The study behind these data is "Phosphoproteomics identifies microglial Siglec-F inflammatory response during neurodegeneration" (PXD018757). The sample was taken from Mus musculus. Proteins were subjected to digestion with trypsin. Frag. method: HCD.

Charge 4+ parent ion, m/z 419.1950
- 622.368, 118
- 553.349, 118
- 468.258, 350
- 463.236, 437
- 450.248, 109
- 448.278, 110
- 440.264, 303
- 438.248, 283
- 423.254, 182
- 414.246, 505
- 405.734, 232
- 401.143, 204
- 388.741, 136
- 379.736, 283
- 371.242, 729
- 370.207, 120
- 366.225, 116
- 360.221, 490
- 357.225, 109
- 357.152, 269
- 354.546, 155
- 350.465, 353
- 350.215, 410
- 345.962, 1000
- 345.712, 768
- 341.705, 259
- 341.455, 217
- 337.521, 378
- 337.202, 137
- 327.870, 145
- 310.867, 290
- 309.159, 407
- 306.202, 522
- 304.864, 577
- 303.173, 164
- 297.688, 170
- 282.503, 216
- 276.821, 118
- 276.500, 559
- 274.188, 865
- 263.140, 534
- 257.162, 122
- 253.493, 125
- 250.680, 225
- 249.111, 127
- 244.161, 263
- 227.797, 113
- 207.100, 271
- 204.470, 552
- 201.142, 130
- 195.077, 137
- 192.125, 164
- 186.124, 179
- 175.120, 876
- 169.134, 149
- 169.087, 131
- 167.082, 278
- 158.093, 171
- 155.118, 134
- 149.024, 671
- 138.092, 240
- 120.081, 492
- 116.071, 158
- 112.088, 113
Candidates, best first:
#1 [TMT6plex]-RRS[Phospho]FS[Phospho]IS[Phospho]PVR, 90%
Monoisotopic mass: 1672.7456 Da
Error: +3.2 ppm
Intensity explained: 27%
Bonds covered: 3 of 9
Species: Mus musculus
Measured neutral mass: 1672.751 Da
Fragment assignments: y1 at 175.12 | y2 at 274.19 | y3 at 371.24 | y3^2 at 186.12 | y1-NH3 at 158.09 | y2-NH3 at 257.16 | y4-H3PO4 at 440.26 | y5-H3PO4 at 553.35 | b3-H3PO4^2 at 306.20 | b4-H3PO4^2 at 379.74 | b5-H3PO4^2 at 463.24 | R-NH3 immonium at 112.09 | F immonium at 120.08